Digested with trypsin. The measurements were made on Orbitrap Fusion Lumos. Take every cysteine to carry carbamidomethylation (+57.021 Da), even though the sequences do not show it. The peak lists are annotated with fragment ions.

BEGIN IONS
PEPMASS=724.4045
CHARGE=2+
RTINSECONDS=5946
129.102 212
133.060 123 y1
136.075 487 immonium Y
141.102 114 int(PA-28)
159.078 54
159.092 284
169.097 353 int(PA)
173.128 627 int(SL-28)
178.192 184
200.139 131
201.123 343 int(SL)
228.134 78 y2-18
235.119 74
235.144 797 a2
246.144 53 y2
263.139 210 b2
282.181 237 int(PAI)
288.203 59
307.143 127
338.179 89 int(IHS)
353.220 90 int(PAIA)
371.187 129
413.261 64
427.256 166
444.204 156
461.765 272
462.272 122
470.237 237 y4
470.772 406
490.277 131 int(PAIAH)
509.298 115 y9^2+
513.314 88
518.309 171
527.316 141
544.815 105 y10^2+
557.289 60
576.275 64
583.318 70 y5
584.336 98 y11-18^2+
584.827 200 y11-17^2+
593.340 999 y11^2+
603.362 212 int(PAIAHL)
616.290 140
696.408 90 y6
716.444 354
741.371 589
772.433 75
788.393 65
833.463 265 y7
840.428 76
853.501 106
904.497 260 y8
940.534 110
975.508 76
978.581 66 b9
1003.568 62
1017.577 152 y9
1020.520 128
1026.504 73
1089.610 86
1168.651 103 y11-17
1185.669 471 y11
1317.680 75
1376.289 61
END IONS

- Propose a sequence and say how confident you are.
  YVPAIAHLIHSLN, confident

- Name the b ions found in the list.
  b2 and b9.